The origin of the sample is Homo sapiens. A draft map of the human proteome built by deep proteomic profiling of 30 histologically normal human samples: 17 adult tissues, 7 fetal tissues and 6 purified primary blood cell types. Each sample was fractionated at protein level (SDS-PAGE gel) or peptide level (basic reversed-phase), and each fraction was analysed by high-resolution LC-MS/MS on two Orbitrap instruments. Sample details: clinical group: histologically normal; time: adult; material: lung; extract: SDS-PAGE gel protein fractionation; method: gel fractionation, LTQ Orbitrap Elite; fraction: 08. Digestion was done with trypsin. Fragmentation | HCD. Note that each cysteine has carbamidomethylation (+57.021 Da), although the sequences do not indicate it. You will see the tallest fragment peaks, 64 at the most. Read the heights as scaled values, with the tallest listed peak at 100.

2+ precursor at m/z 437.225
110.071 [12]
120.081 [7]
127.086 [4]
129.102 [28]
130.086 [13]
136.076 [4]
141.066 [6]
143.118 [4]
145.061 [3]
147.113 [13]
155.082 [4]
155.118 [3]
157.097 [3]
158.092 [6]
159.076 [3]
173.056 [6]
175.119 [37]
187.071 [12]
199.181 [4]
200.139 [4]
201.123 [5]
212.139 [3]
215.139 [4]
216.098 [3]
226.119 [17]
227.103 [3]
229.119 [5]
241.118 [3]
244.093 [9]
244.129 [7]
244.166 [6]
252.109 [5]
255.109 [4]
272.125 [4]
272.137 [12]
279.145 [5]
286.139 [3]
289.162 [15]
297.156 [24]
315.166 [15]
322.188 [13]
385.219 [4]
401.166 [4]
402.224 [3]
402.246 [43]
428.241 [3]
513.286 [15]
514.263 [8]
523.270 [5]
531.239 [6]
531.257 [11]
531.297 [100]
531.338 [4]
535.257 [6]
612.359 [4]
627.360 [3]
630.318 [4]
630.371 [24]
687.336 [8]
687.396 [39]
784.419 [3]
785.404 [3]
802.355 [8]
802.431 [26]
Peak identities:
175.119 → y1
289.162 → y2
402.246 → y3
187.071 → b2
244.093 → b3
158.092 → y1-NH3
272.137 → y2-NH3
385.219 → y3-NH3
514.263 → y4-NH3
159.076 → a2
216.098 → a3
272.125 → internal N[+0.9840]GV
286.139 → internal GVE
401.166 → internal N[+0.9840]GVE
Candidates, best first:
* AN[+0.9840]GVEINR	0.99
Elemental formula: C35H60N12O14
Theoretical neutral mass: 872.4352 Da
Matched intensity: 24%
Protein's organism: Homo sapiens
Order taken from the database: A1-N2, V4-E5